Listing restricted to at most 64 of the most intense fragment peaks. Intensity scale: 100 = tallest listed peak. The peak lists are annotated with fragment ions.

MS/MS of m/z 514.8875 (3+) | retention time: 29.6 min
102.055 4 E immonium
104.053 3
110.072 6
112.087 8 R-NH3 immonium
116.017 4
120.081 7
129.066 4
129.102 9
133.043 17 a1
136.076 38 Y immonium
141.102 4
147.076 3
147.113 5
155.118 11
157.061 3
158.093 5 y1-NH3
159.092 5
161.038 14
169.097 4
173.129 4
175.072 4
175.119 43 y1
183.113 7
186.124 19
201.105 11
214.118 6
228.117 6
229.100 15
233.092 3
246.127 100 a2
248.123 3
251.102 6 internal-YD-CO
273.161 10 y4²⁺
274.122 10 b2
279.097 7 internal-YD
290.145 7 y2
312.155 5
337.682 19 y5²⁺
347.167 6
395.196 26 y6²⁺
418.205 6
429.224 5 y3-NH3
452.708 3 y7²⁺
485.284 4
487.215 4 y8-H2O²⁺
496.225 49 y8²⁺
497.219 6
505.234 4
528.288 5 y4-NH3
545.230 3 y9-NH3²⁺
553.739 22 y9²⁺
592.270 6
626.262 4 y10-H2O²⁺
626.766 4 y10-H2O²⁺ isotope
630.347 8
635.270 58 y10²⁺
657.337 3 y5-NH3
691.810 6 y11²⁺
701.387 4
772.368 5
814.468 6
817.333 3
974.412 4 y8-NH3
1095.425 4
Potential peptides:
- C(+57.02)IYDSDDEVRDR [99%]
Modifications: carbamidomethylation on C1; Precursor mass error: -0.6 ppm; Matched intensity: 67%; Bond coverage: 10 of 11; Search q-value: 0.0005; Species: Arabidopsis thaliana; Precursor neutral mass: 1541.641 Da; Residues the ladder does not order: V9-R10

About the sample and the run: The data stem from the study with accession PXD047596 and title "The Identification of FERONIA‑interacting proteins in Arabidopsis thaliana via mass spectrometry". Source organism: Arabidopsis thaliana. Proteolysis was carried out with trypsin. Recorded with HCD fragmentation (instrument: Q Exactive HF-X).